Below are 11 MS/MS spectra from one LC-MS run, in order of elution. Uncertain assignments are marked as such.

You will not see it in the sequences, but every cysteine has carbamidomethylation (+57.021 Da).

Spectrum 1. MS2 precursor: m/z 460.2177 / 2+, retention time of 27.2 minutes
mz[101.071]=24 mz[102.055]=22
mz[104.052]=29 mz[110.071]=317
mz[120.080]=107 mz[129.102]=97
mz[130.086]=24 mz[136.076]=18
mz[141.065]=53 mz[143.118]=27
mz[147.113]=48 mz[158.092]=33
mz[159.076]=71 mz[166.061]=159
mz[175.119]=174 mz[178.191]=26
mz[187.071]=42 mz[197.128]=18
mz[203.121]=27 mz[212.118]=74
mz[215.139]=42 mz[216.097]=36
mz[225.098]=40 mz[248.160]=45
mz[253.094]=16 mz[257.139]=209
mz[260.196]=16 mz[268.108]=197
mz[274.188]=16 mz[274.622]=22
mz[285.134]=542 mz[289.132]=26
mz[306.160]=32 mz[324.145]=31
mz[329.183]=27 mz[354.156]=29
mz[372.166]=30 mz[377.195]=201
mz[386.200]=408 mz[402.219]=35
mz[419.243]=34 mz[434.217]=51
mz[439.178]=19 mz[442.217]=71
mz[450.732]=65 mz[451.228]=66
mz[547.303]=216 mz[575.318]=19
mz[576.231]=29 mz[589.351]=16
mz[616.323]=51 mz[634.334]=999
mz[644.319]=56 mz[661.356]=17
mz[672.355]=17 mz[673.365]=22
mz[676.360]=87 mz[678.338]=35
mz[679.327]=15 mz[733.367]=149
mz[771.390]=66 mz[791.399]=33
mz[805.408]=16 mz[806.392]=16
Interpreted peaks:
102.055	E immonium
158.092	y1-NH3
159.076	a2
175.119	y1
187.071	b2
216.097	a3
274.188	y2
434.217	y3
547.303	y4
733.367	y6
ID: GEGEICVR (prob. 90%)
Calculated monoisotopic mass: 918.4229 Da | Backbone bonds with an ion: 5 of 7 | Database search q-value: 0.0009 | From protein: Long-chain-fatty-acid--CoA ligase 6 (ACSL6, Q9UKU0)
Another precursor seems to contribute: FHSQLMR, charge 2, m/z 459.73; its peaks: b2 285.134, y2 306.160, b3 372.166, y3 419.243, y5 634.334, y6 771.390

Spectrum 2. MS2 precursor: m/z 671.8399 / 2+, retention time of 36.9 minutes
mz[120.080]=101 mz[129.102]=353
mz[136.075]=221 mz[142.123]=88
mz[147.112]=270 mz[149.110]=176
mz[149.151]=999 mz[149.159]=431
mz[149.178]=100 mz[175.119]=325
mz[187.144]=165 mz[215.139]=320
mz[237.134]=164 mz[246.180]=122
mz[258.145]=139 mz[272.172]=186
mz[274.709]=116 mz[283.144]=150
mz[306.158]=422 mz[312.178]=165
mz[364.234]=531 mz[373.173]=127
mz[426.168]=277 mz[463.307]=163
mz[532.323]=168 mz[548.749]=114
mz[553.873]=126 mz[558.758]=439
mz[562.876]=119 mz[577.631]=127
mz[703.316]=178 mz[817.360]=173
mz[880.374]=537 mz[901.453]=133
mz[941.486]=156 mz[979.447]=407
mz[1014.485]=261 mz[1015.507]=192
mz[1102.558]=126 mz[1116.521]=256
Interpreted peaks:
120.080	F immonium
129.102	y1-H2O
147.112	y1
258.145	y2-H2O
364.234	b3
373.173	y3-H2O
463.307	b4
558.758	y10^2
880.374	y8
979.447	y9
1116.521	y10
ID: ILHVNGFNGDEK (prob. 90%)
Calculated monoisotopic mass: 1341.6677 Da | Backbone bonds with an ion: 4 of 11 | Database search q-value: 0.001 | From protein: Isoform 3 of Guanine nucleotide-binding protein G(s) subunit alpha isoforms short (GNAS, P63092-3)

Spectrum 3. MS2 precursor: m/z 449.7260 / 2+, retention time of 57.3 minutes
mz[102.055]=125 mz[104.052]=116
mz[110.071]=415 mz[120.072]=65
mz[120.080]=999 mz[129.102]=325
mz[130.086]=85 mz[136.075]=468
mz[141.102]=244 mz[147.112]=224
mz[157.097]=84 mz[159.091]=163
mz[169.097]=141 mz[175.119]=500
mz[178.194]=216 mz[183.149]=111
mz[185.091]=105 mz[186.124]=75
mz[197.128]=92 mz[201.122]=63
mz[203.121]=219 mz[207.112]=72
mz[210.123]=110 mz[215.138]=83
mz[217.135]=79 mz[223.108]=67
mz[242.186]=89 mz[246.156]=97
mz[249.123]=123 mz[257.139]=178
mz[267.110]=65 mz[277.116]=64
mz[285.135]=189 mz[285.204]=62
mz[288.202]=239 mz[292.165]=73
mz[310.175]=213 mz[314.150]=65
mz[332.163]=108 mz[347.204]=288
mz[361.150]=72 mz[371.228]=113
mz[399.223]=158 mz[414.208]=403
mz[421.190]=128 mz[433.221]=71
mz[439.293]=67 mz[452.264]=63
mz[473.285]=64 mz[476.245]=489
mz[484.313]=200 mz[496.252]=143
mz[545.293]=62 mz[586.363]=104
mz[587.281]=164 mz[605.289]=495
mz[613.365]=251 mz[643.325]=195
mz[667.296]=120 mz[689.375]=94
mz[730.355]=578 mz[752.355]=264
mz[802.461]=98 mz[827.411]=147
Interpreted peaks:
120.080	F immonium
129.102	y1-H2O
130.086	y1-NH3
136.075	Y immonium
141.102	a2
147.112	y1
159.091	W immonium
169.097	b2
292.165	y2-H2O
310.175	y2
314.150	internal-PSF-H2O
332.163	internal-PSF
414.208	y6^2
496.252	y3
643.325	y4
730.355	y5
827.411	y6
ID: APSFWYK (prob. 99%)
Calculated monoisotopic mass: 897.4385 Da | Backbone bonds with an ion: 6 of 6 | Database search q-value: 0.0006 | From protein: Interleukin-6 receptor subunit beta (IL6ST, P40189)

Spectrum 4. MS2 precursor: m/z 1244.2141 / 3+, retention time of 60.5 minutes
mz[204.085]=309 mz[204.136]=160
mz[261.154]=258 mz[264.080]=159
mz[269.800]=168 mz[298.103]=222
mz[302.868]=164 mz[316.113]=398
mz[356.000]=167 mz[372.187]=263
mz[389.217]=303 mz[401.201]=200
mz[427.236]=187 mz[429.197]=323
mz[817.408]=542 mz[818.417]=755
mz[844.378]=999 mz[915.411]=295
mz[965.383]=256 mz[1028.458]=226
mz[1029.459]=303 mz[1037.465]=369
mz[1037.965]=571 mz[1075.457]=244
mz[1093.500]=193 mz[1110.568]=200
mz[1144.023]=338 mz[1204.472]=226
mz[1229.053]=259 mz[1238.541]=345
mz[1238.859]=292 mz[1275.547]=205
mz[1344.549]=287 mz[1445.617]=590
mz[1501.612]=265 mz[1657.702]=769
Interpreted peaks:
204.136	y2
261.154	y3
298.103	b3-H2O
316.113	b3
372.187	y4-NH3
389.217	y4
401.201	a4
429.197	b4
844.378	y8
915.411	y9
1028.458	b19-H2O^2
1037.465	b19^2
1037.965	b19^2+i
1075.457	y10
1204.472	y11
1238.541	precursor-NH3^3
1275.547	y12
1445.617	y14
1657.702	y16
ID: EADLVTTHELGHNFGAEHDPDGLAECAPNEDQGGK (prob. 90%)
Calculated monoisotopic mass: 3729.6238 Da | Backbone bonds with an ion: 12 of 34 | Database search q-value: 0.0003 | From protein: Disintegrin and metalloproteinase domain-containing protein 17 (ADAM17, P78536)

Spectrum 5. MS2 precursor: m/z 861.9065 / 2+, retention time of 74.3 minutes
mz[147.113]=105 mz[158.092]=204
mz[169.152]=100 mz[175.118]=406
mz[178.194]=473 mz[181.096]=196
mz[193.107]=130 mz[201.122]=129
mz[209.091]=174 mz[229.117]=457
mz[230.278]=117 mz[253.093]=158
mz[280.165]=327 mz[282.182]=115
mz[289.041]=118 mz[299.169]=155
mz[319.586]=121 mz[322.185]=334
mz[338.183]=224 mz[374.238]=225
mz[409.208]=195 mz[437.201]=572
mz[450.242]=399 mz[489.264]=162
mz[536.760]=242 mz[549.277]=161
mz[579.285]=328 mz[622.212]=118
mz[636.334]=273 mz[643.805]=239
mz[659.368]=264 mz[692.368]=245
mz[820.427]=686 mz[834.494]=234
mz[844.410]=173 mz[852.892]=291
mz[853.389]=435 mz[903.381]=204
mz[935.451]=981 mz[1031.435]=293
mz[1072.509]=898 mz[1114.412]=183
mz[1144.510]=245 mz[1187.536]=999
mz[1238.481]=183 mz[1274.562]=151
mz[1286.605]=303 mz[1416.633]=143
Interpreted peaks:
158.092	y1-NH3
175.118	y1
181.096	a2
201.122	internal-VE-CO
209.091	b2
229.117	internal-VE
253.093	internal-DH
280.165	a3
322.185	y2
409.208	a4
437.201	b4
450.242	y3
536.760	y8^2
579.285	y4
643.805	y10^2
692.368	y5
820.427	y6
852.892	precursor-H2O^2
853.389	precursor-NH3^2
903.381	b8
935.451	y7
1031.435	b9
1072.509	y8
1144.510	b10
1187.536	y9
1286.605	y10
ID: (-17.03)-QPVEVDHDQLEQFR (prob. 99%)
Calculated monoisotopic mass: 1721.8009 Da | Backbone bonds with an ion: 11 of 13 | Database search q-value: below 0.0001 | From protein: Carbonic anhydrase 5B, mitochondrial (CA5B, Q9Y2D0)

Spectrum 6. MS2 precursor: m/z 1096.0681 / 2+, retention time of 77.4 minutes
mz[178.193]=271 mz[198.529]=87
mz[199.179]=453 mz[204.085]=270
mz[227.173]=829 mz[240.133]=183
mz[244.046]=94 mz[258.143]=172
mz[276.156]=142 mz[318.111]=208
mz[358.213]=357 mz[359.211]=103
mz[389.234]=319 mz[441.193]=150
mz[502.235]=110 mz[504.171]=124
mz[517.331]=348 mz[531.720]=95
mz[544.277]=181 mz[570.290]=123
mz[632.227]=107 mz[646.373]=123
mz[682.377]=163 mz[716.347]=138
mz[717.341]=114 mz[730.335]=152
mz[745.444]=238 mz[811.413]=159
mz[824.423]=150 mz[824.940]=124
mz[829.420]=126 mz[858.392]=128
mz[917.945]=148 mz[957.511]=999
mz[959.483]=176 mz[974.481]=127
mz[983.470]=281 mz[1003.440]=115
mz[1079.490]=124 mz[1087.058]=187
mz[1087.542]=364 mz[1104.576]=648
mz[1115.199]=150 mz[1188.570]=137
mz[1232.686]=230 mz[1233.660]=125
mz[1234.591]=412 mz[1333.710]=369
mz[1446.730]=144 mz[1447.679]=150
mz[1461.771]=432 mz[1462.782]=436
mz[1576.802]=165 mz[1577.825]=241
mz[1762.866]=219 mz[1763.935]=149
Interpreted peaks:
199.179	a2
227.173	b2
258.143	y2-H2O
276.156	y2
318.111	internal-MAD
358.213	b3
389.234	y3
441.193	internal-PDVE
517.331	y4
544.277	b5
646.373	y5
730.335	b7
745.444	y6
824.423	y15^2
858.392	b9
957.511	y8
974.481	y18-NH3^2
1087.058	precursor-H2O^2
1087.542	b11
1104.576	y9
1232.686	y10
1234.591	b12
1333.710	y11
1461.771	y13
1462.782	y13+i
1576.802	y14
1762.866	y16
ID: ILMADADGATKFPDVEKLEK (prob. 99%)
Calculated monoisotopic mass: 2190.1242 Da | Backbone bonds with an ion: 15 of 19 | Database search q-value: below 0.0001 | From protein: Dolichyl-phosphate beta-glucosyltransferase (ALG5, Q9Y673)

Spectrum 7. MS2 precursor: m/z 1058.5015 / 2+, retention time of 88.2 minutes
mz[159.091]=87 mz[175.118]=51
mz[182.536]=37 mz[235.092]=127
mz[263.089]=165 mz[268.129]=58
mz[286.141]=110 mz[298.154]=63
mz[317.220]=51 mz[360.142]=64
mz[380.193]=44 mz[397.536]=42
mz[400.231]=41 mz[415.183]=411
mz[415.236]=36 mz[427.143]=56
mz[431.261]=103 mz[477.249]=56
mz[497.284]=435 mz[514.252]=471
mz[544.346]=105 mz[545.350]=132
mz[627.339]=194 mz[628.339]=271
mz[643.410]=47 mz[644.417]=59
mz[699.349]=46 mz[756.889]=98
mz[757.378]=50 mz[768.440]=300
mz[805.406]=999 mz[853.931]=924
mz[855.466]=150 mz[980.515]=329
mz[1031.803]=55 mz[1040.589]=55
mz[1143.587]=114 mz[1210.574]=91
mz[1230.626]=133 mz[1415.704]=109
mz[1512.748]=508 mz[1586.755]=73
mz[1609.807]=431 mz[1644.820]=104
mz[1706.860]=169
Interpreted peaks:
175.118	y1
235.092	a2
263.089	b2
380.193	internal-PPGQ
400.231	y3
477.249	internal-PPPGQ
497.284	y4
699.349	y13-H2O^2
756.889	y14^2
768.440	y7
805.406	y15^2
853.931	y16^2
980.515	y9
1143.587	y10
1230.626	y11
1415.704	y13
1512.748	y14
1609.807	y15
1706.860	y16
ID: MMFPPPGQSYPDSALPPQR (prob. 99%)
Calculated monoisotopic mass: 2114.9918 Da | Backbone bonds with an ion: 12 of 18 | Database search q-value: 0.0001

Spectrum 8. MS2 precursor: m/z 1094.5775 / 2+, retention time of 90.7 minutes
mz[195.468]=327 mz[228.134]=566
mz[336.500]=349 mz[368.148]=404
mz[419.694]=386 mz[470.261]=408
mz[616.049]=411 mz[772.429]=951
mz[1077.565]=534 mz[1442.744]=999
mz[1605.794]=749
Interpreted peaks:
228.134	b2
470.261	b4
772.429	y6
1442.744	y12
1605.794	y13
ID: LNLELYGELEELPEDKRK (prob. 90%)
Calculated monoisotopic mass: 2187.1423 Da | Backbone bonds with an ion: 5 of 17 | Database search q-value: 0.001 | From protein: Coiled-coil domain-containing protein 28A (CCDC28A, Q8IWP9)

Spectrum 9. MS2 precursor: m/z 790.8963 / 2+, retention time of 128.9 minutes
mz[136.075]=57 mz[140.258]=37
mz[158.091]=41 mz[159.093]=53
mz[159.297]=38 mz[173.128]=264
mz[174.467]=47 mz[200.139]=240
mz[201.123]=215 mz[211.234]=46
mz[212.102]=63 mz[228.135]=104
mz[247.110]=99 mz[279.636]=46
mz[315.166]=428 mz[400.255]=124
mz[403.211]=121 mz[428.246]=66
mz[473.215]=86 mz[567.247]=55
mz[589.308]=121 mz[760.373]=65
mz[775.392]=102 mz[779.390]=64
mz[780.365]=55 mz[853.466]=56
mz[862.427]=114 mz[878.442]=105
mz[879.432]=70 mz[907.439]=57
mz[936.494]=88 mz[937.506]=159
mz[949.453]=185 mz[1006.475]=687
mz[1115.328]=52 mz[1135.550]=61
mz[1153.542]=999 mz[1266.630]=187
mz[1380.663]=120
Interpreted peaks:
158.091	y1-NH3
173.128	a2
200.139	internal-NL-CO
201.123	b2
228.135	internal-NL
315.166	b3
400.255	a4
428.246	b4
1135.550	y10-H2O
1153.542	y10
1266.630	y11
1380.663	y12
ID: LSNLTEGMLRGM(+15.99)SR (prob. 35%) / LSNLTEGM(+15.99)LRGMSR (prob. 25%)
The fragments leave the site open.

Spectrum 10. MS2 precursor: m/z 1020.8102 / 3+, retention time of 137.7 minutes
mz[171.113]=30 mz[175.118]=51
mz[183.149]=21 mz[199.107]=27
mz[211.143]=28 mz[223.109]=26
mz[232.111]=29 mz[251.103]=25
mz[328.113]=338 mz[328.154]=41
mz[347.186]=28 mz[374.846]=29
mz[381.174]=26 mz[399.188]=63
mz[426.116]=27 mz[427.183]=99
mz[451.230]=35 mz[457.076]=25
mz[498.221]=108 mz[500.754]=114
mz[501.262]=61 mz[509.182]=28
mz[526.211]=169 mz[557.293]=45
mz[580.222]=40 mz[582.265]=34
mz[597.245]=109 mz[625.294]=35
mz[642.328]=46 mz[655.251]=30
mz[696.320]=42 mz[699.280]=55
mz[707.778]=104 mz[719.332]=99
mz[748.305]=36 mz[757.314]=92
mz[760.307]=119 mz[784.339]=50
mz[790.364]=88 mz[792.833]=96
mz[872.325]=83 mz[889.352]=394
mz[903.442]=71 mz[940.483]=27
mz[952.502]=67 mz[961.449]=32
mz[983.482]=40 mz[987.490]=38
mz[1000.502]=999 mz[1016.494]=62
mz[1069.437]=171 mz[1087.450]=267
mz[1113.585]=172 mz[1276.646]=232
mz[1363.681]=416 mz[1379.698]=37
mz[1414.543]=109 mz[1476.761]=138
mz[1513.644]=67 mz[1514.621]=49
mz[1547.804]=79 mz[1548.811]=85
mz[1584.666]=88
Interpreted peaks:
171.113	internal-VA
175.118	y1
183.149	internal-LP-CO
199.107	internal-PT
211.143	internal-LP
223.109	internal-SY-CO
232.111	a2
251.103	internal-SY
328.113	internal-PDD
427.183	internal-PDDV
451.230	y3
498.221	internal-PDDVA
500.754	y8^2
526.211	b4
557.293	y9^2
582.265	y4
597.245	b5
707.778	b12^2
719.332	y5
748.305	b13-H2O^2
757.314	b13^2
760.307	b6
790.364	y6
792.833	b14^2
889.352	b7
903.442	y7
983.482	y8-NH3
987.490	y17^2
1000.502	y8
1069.437	b9-H2O
1087.450	b9
1113.585	y9
1276.646	y10
1363.681	y11
1414.543	b12
1476.761	y12
1547.804	y13
1548.811	y13+i
1584.666	b14
ID: CVEHAYEPTPDDVAISYLPLAHMFER (prob. 99%)
Calculated monoisotopic mass: 3059.4157 Da | Backbone bonds with an ion: 18 of 25 | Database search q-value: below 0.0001 | From protein: Long-chain-fatty-acid--CoA ligase 5 (ACSL5, Q9ULC5)

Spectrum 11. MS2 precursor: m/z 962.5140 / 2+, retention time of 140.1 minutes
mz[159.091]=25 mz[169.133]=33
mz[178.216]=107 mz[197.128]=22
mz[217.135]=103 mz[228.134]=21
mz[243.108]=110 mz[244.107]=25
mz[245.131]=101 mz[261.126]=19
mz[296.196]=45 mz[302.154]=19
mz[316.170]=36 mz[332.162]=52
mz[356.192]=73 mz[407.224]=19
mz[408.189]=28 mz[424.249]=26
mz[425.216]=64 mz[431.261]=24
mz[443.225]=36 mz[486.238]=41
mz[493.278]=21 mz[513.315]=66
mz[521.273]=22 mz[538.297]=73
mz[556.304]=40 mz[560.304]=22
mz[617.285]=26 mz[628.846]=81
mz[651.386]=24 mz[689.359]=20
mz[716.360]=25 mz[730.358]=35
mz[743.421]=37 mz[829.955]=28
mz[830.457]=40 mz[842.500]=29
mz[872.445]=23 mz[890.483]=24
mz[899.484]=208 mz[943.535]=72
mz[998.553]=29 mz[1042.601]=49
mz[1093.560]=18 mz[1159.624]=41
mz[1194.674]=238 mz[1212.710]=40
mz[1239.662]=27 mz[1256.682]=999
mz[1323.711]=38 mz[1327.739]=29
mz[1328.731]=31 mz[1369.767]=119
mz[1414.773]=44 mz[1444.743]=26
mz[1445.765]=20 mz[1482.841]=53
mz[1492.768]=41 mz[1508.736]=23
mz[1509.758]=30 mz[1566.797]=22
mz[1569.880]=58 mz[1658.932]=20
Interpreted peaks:
159.091	W immonium
217.135	a2
245.131	b2
296.196	internal-PVV
302.154	internal-MLG
431.261	y4
486.238	internal-LGWE
560.304	y5
730.358	b6
899.484	y8
998.553	y9
1194.674	y11
1323.711	y12
1492.768	y13-NH3
ID: LMLGWEPVVPLEEGLNK (prob. 99%)
Calculated monoisotopic mass: 1923.0176 Da | Backbone bonds with an ion: 7 of 16 | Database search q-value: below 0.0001 | From protein: UDP-glucuronic acid decarboxylase 1 (UXS1, Q8NBZ7)
Another precursor seems to contribute: NQLSLLPPYICQLPLR, charge 2, m/z 963.04; its peaks: b2 243.108, b3 356.192, b4 443.225, y9 1159.624, y10 1256.682, y11 1369.767, y12 1482.841, y13 1569.880

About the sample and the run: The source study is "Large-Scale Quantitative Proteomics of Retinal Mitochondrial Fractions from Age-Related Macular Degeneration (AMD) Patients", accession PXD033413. The analysed material came from Homo sapiens. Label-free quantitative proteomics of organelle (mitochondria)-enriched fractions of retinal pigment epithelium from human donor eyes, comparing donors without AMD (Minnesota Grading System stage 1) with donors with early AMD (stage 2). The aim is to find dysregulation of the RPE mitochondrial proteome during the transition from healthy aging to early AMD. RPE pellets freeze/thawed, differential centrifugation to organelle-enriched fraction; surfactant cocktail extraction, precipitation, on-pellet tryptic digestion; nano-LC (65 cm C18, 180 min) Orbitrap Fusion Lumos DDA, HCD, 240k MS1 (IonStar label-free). Conditions of this sample: material: retinal pigment epithelium, organelle-enriched fraction; clinical group: no AMD (Minnesota Grading System stage 1). Peptides were produced with trypsin as the protease. The instrument in this experiment was Orbitrap Fusion Lumos.